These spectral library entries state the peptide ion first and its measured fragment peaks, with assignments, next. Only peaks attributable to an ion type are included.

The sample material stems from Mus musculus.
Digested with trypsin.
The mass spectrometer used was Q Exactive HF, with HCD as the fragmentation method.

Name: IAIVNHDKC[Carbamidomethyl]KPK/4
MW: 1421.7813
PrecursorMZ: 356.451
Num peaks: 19
110.07 13 imm. H
129.10 29 y1-H2O
130.09 3 y1-NH3
133.04 2 imm. C(cam)
147.11 5 y1
157.13 100 a2
185.13 22 b2
214.12 3 int VN
226.15 13 y2-H2O
244.16 32 y2
252.11 4 int NH
253.09 3 int HD
289.13 3 int KC[Carbamidomethyl]
372.26 5 y3
466.20 4 int VNHD
563.29 10 y9(2+)
660.39 6 y5
775.41 7 y6
912.47 4 y7
Reliability: very strong, 99%

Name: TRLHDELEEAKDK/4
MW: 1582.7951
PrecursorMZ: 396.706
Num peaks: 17
102.06 37 imm. E
110.07 54 imm. H
129.10 100 y1-H2O
130.09 21 y1-NH3
147.11 36 y1
187.11 8 y3-NH3(2+)
231.14 10 y4(2+)
254.65 6 b4(2+)
262.14 18 y2
312.16 8 b5(2+)
376.69 11 b6(2+)
390.23 11 y3
461.27 11 y4
590.31 7 y5
623.33 7 b5
719.35 8 y6
752.37 15 b6
Reliability: very strong, 99%

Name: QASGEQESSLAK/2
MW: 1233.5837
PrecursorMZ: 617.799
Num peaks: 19
101.07 12 a1
129.10 100 y1-H2O
130.09 15 y1-NH3
147.11 34 y1
172.11 23 a2
182.09 11 b2-H2O
183.08 8 b2-NH3
200.10 18 b2
200.14 8 y2-H2O
218.15 24 y2
270.11 8 b3-NH3
274.10 14 int SGE
505.30 18 y5
608.79 42 prec-H2O(2+)
634.34 19 y6
745.37 11 y7-NH3
762.40 19 y7
948.47 12 y9
1035.49 30 y10
Reliability: very strong, 99%